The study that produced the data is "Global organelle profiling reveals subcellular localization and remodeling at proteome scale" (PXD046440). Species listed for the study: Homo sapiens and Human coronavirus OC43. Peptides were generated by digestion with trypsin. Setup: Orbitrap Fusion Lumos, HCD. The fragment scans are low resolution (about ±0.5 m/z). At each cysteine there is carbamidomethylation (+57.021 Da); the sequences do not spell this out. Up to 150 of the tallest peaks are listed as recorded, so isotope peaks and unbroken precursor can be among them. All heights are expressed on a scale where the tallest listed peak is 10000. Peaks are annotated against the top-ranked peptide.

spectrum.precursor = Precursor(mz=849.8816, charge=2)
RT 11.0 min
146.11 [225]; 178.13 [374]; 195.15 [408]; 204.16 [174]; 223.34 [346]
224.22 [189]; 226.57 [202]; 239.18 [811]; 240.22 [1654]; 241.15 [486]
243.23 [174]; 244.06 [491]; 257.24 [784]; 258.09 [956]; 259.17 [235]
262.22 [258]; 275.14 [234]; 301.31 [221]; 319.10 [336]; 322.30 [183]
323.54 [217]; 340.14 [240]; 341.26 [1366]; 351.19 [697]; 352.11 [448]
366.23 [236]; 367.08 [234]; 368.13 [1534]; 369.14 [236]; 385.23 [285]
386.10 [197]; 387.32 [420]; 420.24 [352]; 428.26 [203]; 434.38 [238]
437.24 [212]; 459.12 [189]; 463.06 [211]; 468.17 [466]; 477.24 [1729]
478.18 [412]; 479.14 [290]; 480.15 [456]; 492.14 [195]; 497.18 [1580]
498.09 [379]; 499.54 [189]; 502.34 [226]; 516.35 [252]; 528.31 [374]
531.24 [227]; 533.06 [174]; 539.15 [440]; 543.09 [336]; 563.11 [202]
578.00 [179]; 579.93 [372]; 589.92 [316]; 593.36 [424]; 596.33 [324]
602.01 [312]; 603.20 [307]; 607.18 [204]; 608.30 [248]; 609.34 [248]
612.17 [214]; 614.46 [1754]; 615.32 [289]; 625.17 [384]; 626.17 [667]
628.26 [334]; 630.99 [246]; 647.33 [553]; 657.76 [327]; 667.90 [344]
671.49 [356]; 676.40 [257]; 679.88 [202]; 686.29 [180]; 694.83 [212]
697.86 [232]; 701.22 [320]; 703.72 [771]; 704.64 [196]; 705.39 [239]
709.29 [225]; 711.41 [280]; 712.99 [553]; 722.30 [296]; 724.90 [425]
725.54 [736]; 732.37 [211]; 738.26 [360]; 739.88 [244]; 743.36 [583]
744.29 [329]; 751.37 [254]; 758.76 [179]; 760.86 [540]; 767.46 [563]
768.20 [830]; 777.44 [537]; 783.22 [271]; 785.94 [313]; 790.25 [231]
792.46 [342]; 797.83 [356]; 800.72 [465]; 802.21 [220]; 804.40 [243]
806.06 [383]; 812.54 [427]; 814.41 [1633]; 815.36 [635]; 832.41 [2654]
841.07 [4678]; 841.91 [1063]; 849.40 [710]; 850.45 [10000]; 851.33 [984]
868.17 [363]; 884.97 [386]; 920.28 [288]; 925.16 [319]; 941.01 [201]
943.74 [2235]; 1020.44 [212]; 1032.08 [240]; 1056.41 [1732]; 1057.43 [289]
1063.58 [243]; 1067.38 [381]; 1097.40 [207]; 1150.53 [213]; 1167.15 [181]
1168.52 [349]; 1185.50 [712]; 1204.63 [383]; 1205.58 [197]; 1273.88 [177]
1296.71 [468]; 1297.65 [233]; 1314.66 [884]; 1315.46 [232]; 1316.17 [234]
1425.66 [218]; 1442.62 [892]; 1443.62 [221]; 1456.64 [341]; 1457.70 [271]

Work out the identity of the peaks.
[(262.22, "y2"), (319.10, "y3"), (420.24, "y4"), (477.24, "y5"), (614.46, "y6"), (743.36, "y7"), (814.41, "y8"), (943.74, "y9"), (1056.41, "y10"), (1185.50, "y11"), (593.36, "y11++"), (1314.66, "y12"), (1442.62, "y13"), (257.24, "b2"), (385.23, "b3"), (596.33, "y6-H2O"), (1168.52, "y11-NH3"), (1425.66, "y13-NH3"), (239.18, "b2-H2O"), (240.22, "b2-NH3"), (368.13, "b3-NH3"), (497.18, "b4-NH3"), (625.17, "b5-H2O"), (626.17, "b5-NH3"), (1067.38, "b9-H2O"), (1204.63, "b10-H2O"), (841.07, "precursor-H2O++"), (369.14, "b3-NH3 isotope"), (478.18, "y5 isotope"), (498.09, "b4-NH3 isotope"), (744.29, "y7 isotope"), (815.36, "y8 isotope"), (1057.43, "y10 isotope"), (1315.46, "y12 isotope"), (1443.62, "y13 isotope")]

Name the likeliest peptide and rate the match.
QQQEELEAEHGTGDK 0.99

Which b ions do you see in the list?
b2 and b3.

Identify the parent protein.
Bystin (BYSL, Q13895, Homo sapiens), residues 64 to 78.